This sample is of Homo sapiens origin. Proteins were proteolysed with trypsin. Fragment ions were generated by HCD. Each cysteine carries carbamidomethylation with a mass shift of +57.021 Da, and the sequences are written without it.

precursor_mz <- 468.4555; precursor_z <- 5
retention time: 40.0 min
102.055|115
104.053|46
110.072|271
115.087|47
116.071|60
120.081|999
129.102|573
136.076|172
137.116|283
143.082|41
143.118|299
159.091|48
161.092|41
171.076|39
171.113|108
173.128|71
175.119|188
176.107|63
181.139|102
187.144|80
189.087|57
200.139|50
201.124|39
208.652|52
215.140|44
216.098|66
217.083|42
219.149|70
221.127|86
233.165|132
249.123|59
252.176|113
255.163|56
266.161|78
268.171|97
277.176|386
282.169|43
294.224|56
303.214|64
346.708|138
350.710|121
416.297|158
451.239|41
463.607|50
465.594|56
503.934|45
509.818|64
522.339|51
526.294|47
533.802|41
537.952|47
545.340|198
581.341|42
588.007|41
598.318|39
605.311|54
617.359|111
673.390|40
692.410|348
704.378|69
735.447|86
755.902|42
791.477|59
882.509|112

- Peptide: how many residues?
  20 amino acid residues.

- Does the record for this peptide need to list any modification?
  No modification to report.

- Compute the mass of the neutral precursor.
  From (m/z − 1.00728) × 5 we get 2337.241 Da.

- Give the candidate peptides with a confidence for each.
  HKTTIFTDAKESSTVFELKR (prob. 98%)

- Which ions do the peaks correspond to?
  175.119 y1, 303.214 y2, 416.297 y3, 208.652 y3²⁺, 545.340 y4, 692.410 y5, 346.708 y5²⁺, 791.477 y6, 533.802 y9²⁺, 598.318 y10²⁺, 465.594 y12³⁺, 503.934 y13³⁺, 266.161 b2, 581.341 b5, 200.139 y3-NH3²⁺, 282.169 b5-H2O²⁺, 102.055 E immonium, 110.072 H immonium, 120.081 F immonium